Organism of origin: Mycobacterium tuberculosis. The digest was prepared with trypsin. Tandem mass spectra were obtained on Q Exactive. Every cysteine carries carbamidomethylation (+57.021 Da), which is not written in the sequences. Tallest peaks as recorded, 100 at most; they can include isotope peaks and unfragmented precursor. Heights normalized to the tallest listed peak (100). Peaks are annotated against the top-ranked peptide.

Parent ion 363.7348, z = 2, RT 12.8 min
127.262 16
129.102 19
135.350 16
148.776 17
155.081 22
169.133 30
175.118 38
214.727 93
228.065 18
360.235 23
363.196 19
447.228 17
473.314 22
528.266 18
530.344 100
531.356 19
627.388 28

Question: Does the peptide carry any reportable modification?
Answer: The answer is no.

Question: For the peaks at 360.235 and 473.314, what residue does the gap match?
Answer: A difference of 113.079 is observed; it matches leucine or isoleucine (L/I), residue mass 113.084.

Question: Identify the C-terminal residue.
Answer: That is arginine (R).

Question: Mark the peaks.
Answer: 175.118 (y1 +R); 360.235 (y3 +GK); 473.314 (y4 +I); 530.344 (y5 +G); 627.388 (y6 +P); 169.133 (a2); 155.081 (internal PG)

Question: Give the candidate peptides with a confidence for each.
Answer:
  VPGIGKR (confidence 99%)

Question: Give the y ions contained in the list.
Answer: y1, y3, y4, y5 and y6.

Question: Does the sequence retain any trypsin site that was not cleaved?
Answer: 1, C-terminal to K6.